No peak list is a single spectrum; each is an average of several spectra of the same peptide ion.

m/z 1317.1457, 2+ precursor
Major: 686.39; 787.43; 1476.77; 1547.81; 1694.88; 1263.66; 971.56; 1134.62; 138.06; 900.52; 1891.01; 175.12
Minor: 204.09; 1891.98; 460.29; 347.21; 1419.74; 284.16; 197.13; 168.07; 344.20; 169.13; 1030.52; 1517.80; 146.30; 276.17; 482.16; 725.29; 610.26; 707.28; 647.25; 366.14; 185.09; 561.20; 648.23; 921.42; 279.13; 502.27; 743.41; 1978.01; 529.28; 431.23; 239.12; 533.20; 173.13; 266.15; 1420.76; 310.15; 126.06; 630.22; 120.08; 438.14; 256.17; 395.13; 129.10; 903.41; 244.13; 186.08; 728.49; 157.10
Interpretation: NHDTGV(diox)SPVFAGGVEYAITPEIATR (0.99)
Modifications: dioxidation on V6
Monoisotopic mass: 2632.2769 Da
Matched intensity: 70%
Bonds covered: 15 of 24
Protein: Outer membrane protein A (ompA, P0A910)
Location: 135-159
Organism: Escherichia coli
Stretches of unproven order: N1-S7, P8-V9, G13-V14, P20-E21
Annotated peaks:
ion	m/z
Imm-F	120.08
internal GV-CO	129.10
internal GV	157.10
internal PV-CO	169.13
y1	175.12
internal SP	185.09
internal PV	197.13
internal SPV-H2O	266.15
y2	276.17
internal SPV	284.16
internal PVF	344.20
y3	347.21
internal SPVF	431.23
y4	460.29
internal PVFAGG	529.28
y6	686.39
b7-H2O	725.29
y7	787.43
y8	900.52
y9	971.56
y10	1134.62
y11	1263.66
y13	1419.74
y13 iso1	1420.76
y14	1476.77
y15	1547.81
y16	1694.88
y18	1891.01

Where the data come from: Source organism: Escherichia coli. Fragmented using HCD.